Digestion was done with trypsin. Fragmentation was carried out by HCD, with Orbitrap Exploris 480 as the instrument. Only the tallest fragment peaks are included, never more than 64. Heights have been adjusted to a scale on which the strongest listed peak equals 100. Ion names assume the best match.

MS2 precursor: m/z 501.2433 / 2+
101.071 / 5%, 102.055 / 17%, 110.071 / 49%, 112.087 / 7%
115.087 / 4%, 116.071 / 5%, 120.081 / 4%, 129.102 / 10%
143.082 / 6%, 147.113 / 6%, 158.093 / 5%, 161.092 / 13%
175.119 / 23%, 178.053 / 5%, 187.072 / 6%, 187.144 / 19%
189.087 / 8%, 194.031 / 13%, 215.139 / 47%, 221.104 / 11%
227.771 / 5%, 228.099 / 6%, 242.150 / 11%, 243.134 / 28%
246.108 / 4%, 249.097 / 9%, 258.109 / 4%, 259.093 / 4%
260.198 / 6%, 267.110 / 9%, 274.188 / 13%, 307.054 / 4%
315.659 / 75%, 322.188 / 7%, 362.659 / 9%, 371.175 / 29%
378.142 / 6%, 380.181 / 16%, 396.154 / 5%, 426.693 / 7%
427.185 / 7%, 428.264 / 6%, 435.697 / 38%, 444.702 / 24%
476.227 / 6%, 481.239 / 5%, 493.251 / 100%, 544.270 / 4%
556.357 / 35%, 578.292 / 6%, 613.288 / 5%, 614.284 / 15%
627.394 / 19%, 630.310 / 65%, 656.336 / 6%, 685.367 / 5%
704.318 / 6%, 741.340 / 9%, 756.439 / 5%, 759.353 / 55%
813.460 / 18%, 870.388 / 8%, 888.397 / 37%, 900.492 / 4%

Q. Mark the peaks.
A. 175.119 (y1 +R); 322.188 (y2 +F); 493.251 (y4 +GN); 630.310 (y5 +H); 315.659 (y5(2+)); 759.353 (y6 +E); 380.181 (y6(2+)); 888.397 (y7 +E); 444.702 (y7(2+)); 243.134 (b2 +IE); 158.093 (y1-17); 476.227 (y4-17); 613.288 (y5-17); 741.340 (y6-18); 371.175 (y6-18(2+)); 870.388 (y7-18); 435.697 (y7-18(2+)); 215.139 (a2); 249.097 (EH-18 internal); 259.093 (EE internal); 267.110 (EH internal); 378.142 (EEH-18 internal); 396.154 (EEH internal); 102.055 (imm(E)); 110.071 (imm(H)); 112.087 (imm(R-17)); 120.081 (imm(F))

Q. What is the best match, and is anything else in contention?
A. IEEHGNFR
Assignment confidence: 0.99

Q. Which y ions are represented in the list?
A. y1, y2, y4, y5, y6 and y7.

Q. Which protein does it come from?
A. Major urinary protein 17 (Mup17, B5X0G2), residues 50 to 57; number of other genes with the same peptide: 1.